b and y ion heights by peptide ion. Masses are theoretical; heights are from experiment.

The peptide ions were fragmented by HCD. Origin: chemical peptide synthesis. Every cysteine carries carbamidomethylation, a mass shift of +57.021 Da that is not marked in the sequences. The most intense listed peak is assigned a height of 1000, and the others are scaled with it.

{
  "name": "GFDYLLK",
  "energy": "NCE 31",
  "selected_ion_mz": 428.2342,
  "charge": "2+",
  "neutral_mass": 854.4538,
  "ions": {"147.113": [304, "y(1)"],"205.097": [253, "b(2)"],"260.197": [422, "y(2)"],"268.676": [2, "y(4)^2"],"320.124": [68, "b(3)"],"373.281": [111, "y(3)"],"399.723": [26, "y(6)^2"],"483.187": [13, "b(4)"],"536.344": [239, "y(4)"],"596.271": [8, "b(5)"],"651.371": [1000, "y(5)"],"709.356": [11, "b(6)"],"798.440": [2, "y(6)"]}
}

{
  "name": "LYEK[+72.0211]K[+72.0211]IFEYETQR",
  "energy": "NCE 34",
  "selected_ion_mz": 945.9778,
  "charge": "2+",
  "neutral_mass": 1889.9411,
  "ions": {"175.119": [1000, "y(1)"],"277.155": [157, "b(2)"],"303.178": [69, "y(2)"],"404.225": [109, "y(3)"],"406.197": [38, "b(3)"],"533.268": [88, "y(4)"],"606.313": [36, "b(4)"],"696.331": [218, "y(5)"],"825.374": [124, "y(6)"],"972.442": [418, "y(7)"],"1085.526": [334, "y(8)"],"1285.642": [202, "y(9)"],"1485.758": [38, "y(10)"],"1487.730": [98, "b(10)"],"1588.778": [58, "b(11)"]}
}

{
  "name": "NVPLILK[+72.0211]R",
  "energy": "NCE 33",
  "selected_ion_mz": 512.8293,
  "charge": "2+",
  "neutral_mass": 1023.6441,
  "ions": {"175.119": [118, "y(1)"],"214.119": [1000, "b(2)"],"375.235": [65, "y(2)"],"488.319": [144, "y(3)"],"601.403": [96, "y(4)"],"811.540": [81, "y(6)"]}
}

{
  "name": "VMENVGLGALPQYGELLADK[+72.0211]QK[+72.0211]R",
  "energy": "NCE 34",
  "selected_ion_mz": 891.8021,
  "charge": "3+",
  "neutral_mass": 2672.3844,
  "ions": {"175.119": [1000, "y(1)"],"703.410": [274, "y(4)"],"818.437": [523, "y(5)"],"871.434": [210, "b(9)"],"889.474": [867, "y(6)"],"1002.558": [448, "y(7)"],"1115.642": [212, "y(8)"],"1244.684": [128, "y(9)"],"1301.706": [212, "y(10)"],"1464.769": [234, "y(11)"]}
}

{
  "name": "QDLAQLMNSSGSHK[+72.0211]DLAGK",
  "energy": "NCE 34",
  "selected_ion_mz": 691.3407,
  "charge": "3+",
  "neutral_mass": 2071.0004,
  "ions": {"147.113": [556, "y(1)"],"204.134": [797, "y(2)"],"244.093": [1000, "b(2)"],"275.171": [584, "y(3)"],"357.177": [537, "b(3)"],"388.255": [468, "y(4)"],"420.732": [113, "y(7)^2"],"428.214": [266, "b(4)"],"464.248": [82, "y(8)^2"],"503.282": [260, "y(5)"],"536.275": [181, "y(10)^2"],"579.791": [317, "y(11)^2"],"636.813": [439, "y(12)^2"],"702.333": [743, "y(13)^2"],"703.398": [378, "y(6)"],"758.875": [441, "y(14)^2"],"822.904": [139, "y(15)^2"],"840.457": [388, "y(7)"],"858.423": [177, "y(16)^2"],"914.965": [50, "y(17)^2"],"927.489": [399, "y(8)"],"984.511": [548, "y(9)"],"1071.543": [507, "y(10)"],"1158.575": [567, "y(11)"],"1272.618": [577, "y(12)"],"1403.658": [433, "y(13)"],"1516.742": [113, "y(14)"]}
}

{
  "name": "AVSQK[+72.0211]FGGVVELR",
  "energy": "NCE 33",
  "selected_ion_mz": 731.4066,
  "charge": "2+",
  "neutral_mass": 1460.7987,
  "ions": {"171.113": [180, "b(2)"],"175.119": [105, "y(1)"],"258.145": [41, "b(3)"],"288.203": [181, "y(2)"],"386.203": [29, "b(4)"],"417.246": [97, "y(3)"],"424.219": [5, "b(8)^2"],"516.314": [105, "y(4)"],"538.809": [39, "y(9)^2"],"586.320": [62, "b(5)"],"602.838": [13, "y(10)^2"],"615.382": [30, "y(5)"],"672.404": [109, "y(6)"],"729.425": [720, "y(7)"],"733.388": [10, "b(6)"],"876.494": [1000, "y(8)"],"1076.610": [516, "y(9)"],"1204.668": [75, "y(10)"],"1291.700": [247, "y(11)"]}
}

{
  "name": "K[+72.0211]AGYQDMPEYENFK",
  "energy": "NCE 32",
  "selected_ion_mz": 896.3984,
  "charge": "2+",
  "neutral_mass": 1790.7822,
  "ions": {"147.113": [151, "y(1)"],"272.160": [570, "b(2)"],"294.181": [133, "y(2)"],"329.182": [820, "b(3)"],"408.224": [267, "y(3)"],"463.716": [25, "y(7)^2"],"492.245": [116, "b(4)"],"537.267": [222, "y(4)"],"620.304": [122, "b(5)"],"700.330": [305, "y(5)"],"735.331": [87, "b(6)"],"829.373": [50, "y(6)"],"866.371": [71, "b(7)"],"926.425": [1000, "y(7)"],"1057.466": [259, "y(8)"],"1172.493": [349, "y(9)"],"1300.551": [146, "y(10)"],"1463.615": [60, "y(11)"],"1498.615": [2, "b(12)"],"1520.636": [287, "y(12)"],"1591.673": [71, "y(13)"],"1645.684": [3, "b(13)"]}
}

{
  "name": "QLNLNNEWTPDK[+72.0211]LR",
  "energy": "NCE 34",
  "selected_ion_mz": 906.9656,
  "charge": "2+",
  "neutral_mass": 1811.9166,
  "ions": {"175.119": [322, "y(1)"],"242.150": [198, "b(2)"],"288.203": [94, "y(2)"],"356.193": [197, "b(3)"],"469.277": [55, "b(4)"],"488.319": [397, "y(3)"],"603.346": [44, "y(4)"],"700.399": [1000, "y(5)"],"801.446": [555, "y(6)"],"987.526": [625, "y(7)"],"1116.568": [234, "y(8)"],"1230.611": [372, "y(9)"],"1344.654": [533, "y(10)"],"1457.738": [179, "y(11)"],"1571.781": [269, "y(12)"]}
}

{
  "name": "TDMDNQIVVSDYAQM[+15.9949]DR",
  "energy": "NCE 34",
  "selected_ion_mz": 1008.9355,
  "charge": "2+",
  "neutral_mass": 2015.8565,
  "ions": {"175.119": [579, "y(1)"],"217.082": [274, "b(2)"],"290.146": [88, "y(2)"],"348.122": [88, "b(3)"],"437.181": [78, "y(3)"],"463.149": [206, "b(4)"],"565.240": [127, "y(4)"],"577.192": [281, "b(5)"],"636.277": [131, "y(5)"],"705.251": [345, "b(6)"],"799.340": [395, "y(6)"],"818.335": [148, "b(7)"],"914.367": [159, "y(7)"],"917.403": [55, "b(8)"],"1001.399": [796, "y(8)"],"1100.468": [816, "y(9)"],"1199.536": [1000, "y(10)"],"1312.620": [389, "y(11)"],"1440.679": [102, "y(12)"]}
}

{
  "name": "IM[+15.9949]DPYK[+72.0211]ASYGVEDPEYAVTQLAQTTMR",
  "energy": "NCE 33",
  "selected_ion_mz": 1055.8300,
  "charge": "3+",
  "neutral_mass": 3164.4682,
  "ions": {"175.119": [178, "y(1)"],"261.127": [84, "b(2)"],"306.159": [101, "y(2)"],"376.154": [180, "b(3)"],"407.207": [136, "y(3)"],"473.206": [23, "b(4)"],"508.255": [259, "y(4)"],"607.774": [39, "b(10)^2"],"636.270": [45, "b(5)"],"636.313": [310, "y(5)"],"707.350": [709, "y(6)"],"804.906": [23, "y(14)^2"],"820.435": [425, "y(7)"],"836.386": [307, "b(6)"],"907.423": [384, "b(7)"],"948.493": [398, "y(8)"],"994.455": [102, "b(8)"],"1049.541": [1000, "y(9)"],"1148.609": [484, "y(10)"],"1157.518": [100, "b(9)"],"1214.540": [75, "b(10)"],"1219.646": [438, "y(11)"],"1313.608": [85, "b(11)"],"1382.710": [148, "y(12)"],"1442.651": [47, "b(12)"],"1511.752": [32, "y(13)"],"1557.678": [95, "b(13)"],"1608.805": [183, "y(14)"],"1723.832": [48, "y(15)"],"1783.773": [40, "b(15)"]}
}